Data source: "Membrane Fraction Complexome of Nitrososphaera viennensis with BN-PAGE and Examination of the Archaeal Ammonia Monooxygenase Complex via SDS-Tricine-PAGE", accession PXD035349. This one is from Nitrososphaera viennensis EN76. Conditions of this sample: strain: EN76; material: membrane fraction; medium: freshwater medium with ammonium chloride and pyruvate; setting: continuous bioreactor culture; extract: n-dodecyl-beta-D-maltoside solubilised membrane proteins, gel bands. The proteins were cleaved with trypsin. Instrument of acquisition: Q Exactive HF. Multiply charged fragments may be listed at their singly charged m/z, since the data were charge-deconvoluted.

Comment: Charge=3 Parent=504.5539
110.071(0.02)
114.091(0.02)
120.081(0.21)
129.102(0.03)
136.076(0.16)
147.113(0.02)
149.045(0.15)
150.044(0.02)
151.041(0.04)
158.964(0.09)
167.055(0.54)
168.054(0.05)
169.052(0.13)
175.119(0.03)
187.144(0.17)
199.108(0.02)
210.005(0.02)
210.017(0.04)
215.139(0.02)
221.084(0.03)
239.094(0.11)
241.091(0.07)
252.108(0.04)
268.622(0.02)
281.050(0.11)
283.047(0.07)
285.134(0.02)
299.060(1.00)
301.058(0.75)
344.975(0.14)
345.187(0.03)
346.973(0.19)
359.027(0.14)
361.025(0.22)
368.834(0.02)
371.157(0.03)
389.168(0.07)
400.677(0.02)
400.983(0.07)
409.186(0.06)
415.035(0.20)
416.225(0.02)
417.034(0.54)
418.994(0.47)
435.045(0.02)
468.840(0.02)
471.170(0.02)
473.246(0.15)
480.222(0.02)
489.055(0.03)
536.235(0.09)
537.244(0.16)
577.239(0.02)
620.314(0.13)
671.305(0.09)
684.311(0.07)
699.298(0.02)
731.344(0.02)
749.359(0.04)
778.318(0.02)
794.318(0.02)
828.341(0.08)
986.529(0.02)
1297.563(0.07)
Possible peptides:
#1 NHHFYEFGASM(ox)R [good, 90%]
Formula: C67H90N20O19S
Calculated mass: 1510.6412 Da
Error: -0.9 ppm
Matched intensity: 21%
Bonds covered: 9 of 11
Order not shown by the fragments: N1-H2, S10-M11
Assignments:
ion	m/z
imm. H	110.071
imm. F	120.081
imm. Y	136.076
y1	175.119
b2	252.108
b4^2	268.622
y3-CH4SO	345.187
b3-H2O	371.157
b3	389.168
y3	409.186
y4-CH4SO	416.225
y5-CH4SO	473.246
y4	480.222
b4	536.235
y5	537.244
y6-CH4SO	620.314
a5	671.305
y6	684.311
b5	699.298
y7-CH4SO	749.359
b6	828.341